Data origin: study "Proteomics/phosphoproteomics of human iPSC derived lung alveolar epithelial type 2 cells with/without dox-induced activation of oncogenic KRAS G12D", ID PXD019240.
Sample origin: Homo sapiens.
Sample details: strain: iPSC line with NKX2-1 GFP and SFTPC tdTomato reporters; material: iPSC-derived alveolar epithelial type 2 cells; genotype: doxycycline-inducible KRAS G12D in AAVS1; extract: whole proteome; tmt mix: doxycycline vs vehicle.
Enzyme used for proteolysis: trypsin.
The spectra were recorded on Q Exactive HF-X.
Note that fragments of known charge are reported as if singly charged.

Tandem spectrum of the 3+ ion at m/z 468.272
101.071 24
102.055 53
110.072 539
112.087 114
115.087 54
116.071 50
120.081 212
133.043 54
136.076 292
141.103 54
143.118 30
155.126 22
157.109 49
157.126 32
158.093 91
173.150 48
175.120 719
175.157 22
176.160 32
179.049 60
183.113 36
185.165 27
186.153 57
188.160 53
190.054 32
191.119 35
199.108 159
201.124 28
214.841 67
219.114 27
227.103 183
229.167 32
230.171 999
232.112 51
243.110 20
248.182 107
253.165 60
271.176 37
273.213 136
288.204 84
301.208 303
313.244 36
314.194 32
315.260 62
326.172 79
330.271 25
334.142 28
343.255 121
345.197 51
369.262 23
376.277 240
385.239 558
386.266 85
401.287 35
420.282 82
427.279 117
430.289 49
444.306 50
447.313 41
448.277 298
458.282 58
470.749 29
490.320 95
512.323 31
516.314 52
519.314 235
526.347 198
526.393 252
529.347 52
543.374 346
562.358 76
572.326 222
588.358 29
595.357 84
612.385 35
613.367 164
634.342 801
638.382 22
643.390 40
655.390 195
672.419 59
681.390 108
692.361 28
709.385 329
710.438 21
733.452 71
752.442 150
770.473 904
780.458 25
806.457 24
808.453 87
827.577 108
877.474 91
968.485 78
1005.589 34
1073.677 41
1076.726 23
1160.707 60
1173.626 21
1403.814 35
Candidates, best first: {"(+229.16)-AFADPEVLRR": "near certain, 99%"}
Chemical formula: C60[13C]4H104N17[15N]O17
Calculated monoisotopic mass: 1401.7931 Da
Backbone bonds with an ion: 8 of 9
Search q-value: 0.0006
Annotation:
* 175.120 = y1 +R
* 444.306 = y3 +LR
* 543.374 = y4 +V
* 672.419 = y5 +E
* 385.239 = y6++ +P
* 301.208 = b1 +(+229.16)-A
* 448.277 = b2 +F
* 519.314 = b3 +A
* 634.342 = b4 +D
* 157.109 = y1-H2O
* 158.093 = y1-NH3
* 314.194 = y2-NH3
* 427.279 = y3-NH3
* 526.347 = y4-NH3
* 655.390 = y5-NH3
* 752.442 = y6-NH3
* 273.213 = a1
* 420.282 = a2
* 326.172 = int. PEV
* 334.142 = int. FAD
* 369.262 = int. VLR
* 595.357 = int. PEVLR
* 102.055 = immonium E
* 112.087 = immonium R-NH3
* 120.081 = immonium F
* 230.171 = tag ion